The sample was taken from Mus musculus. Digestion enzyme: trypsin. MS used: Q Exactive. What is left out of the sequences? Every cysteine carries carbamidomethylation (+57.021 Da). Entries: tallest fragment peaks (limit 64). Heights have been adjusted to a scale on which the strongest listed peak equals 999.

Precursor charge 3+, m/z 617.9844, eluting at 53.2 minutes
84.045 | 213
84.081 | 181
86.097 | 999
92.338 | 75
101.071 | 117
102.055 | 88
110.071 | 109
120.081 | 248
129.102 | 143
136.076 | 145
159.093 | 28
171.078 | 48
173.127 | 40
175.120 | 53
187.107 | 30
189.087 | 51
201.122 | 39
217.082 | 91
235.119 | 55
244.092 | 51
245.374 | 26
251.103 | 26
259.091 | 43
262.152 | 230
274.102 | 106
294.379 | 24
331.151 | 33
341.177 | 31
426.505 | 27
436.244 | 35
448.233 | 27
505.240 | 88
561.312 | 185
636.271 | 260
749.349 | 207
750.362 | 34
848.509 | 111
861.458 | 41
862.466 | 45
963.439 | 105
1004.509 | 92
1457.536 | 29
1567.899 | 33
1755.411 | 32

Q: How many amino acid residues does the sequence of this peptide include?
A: 16 residues.

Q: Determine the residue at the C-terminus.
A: Arginine, i.e. R.

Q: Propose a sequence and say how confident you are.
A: HPNIVSLQDVLMQDSR
ID confidence: near certain

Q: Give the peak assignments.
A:
y1: 175.120
y2: 262.152
y4: 505.240
y5: 636.271
y6: 749.349
y8: 963.439
b2: 235.119
b5: 561.312
b9: 1004.509
b3-H2O: 331.151
b8-H2O^2: 436.244
SL-CO internal: 173.127
VS internal: 187.107
SL internal: 201.122
QD internal: 244.092
immonium Q-NH3: 84.045
immonium L/I: 86.097
immonium Q: 101.071
immonium H: 110.071

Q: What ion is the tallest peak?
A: Ion: immonium L/I. m/z: 86.097. Corresponds to the immonium ion of leucine or isoleucine.

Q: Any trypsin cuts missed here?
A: It has none.

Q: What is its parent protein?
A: Cyclin-dependent kinase 1 (Cdk1, P11440), residues 60 to 75.